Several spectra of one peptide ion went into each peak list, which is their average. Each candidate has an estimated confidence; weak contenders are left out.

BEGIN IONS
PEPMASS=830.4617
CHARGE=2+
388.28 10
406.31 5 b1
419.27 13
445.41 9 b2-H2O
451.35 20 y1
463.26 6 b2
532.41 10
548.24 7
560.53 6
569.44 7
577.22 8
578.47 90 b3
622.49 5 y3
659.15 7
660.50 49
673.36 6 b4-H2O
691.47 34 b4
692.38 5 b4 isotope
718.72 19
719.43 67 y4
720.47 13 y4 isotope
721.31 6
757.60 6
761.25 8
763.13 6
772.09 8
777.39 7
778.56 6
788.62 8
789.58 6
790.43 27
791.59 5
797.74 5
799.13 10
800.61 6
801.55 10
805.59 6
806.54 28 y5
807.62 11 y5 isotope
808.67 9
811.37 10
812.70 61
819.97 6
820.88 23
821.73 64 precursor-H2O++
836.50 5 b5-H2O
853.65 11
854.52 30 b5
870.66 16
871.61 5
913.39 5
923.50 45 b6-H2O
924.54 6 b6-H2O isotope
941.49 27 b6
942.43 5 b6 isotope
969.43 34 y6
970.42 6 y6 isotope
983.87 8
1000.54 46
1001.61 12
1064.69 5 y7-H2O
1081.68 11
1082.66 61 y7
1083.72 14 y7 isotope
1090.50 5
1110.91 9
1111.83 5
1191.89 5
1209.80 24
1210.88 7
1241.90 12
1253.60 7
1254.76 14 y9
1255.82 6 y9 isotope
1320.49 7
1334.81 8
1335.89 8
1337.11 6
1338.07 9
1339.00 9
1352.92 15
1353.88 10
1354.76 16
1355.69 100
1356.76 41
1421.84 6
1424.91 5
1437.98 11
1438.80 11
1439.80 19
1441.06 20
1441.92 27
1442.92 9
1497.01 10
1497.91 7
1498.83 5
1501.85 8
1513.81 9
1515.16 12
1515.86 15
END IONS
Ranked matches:
- (itraq8)-TGDIYSPGNK(itraq8) (0.99)
PTMs: an iTRAQ 8-plex tag on the N-terminus and an iTRAQ 8-plex tag on K10
Calculated mass: 1658.9089 Da

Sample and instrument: This sample is of Arabidopsis thaliana origin. The data were collected using CID fragmentation. Fragment m/z values are accurate only to about 0.5.